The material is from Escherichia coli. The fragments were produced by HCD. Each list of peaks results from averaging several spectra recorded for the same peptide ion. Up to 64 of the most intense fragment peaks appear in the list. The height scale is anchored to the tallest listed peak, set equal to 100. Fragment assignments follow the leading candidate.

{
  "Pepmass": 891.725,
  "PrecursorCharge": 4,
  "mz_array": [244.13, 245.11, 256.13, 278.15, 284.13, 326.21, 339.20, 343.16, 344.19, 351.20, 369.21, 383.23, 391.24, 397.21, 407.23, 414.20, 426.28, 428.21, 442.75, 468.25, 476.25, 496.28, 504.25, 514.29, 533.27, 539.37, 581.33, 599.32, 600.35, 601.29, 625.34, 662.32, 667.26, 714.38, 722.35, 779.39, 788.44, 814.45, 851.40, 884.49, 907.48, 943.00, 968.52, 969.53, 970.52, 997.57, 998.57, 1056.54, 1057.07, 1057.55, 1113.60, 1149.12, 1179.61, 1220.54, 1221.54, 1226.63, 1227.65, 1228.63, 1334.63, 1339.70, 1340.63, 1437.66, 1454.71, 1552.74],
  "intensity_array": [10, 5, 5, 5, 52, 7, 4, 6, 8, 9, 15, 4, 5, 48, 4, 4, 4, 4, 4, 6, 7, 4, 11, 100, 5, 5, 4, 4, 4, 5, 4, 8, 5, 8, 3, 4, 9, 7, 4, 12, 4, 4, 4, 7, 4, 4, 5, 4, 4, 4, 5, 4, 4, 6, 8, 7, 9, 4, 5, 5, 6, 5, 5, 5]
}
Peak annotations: 278.15 [y2], 504.25 [y4], 722.35 [y6], 851.40 [y7], 1056.54 [y19^2+], 426.28 [b4], 539.37 [b5], 969.53 [b11], 599.32 [b13^2+], 1339.70 [b15], 476.25 [b11-H2O^2+], 1179.61 [b13-H2O], 970.52 [b11 isotope]
Sequence: RVAVIGGGN[Deamidated]SGVEAAIDLAGIVEHVTLLEFAPEMK, probable, 90%
PTMs: deamidation on N9
Chemical formula: C158H259N41O50S
Share of listed intensity explained: 12%
Backbone bonds with an ion: 10 of 34
Source protein: Alkyl hydroperoxide reductase subunit F (ahpF, P35340)
Order not fixed by the main ion series: R1-V4, G6-G11, V12-E13, D17-L28, F30-A31, P32-E33, M34-K35